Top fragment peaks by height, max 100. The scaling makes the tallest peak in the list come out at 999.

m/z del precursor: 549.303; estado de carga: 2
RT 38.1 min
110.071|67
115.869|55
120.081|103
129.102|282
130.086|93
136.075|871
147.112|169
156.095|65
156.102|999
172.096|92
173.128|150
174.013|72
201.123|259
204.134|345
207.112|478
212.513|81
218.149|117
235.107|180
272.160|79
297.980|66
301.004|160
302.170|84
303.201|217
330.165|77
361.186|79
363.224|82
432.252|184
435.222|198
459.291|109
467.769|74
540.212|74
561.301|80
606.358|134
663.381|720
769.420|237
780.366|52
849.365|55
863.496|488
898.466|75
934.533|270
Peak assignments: y1 (147.11); y2 (204.13); y3 (303.20); y5 (459.29); y6 (606.36); y7 (663.38); y8 (863.50); y8^2+ (432.25); y9 (934.53); y9^2+ (467.77); b2 (235.11); b3 (435.22); y1-18 (129.10); y1-17 (130.09); a2 (207.11); internal-AK[Lactyl] (272.16); internal-GFGV (361.19); imm F (120.08); imm Y (136.08)
Match: YAK[Lactyl]GFGVVGK, probability 90%
Modified residues: lactylation on K3 | Theoretical neutral mass: 1096.5917 Da | Intensity explained: 63% | Backbone bonds with an ion: 8 of 9 | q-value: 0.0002

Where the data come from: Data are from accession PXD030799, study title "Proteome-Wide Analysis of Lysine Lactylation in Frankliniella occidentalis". Species of origin: Frankliniella sp. BIOUG14947-G11. Recorded for this sample: material: whole insect; extract: anti-lactyllysine immunoaffinity enrichment. Proteolysis was carried out with trypsin. The fragmentation method was HCD, and the measurements were made on Q Exactive HF.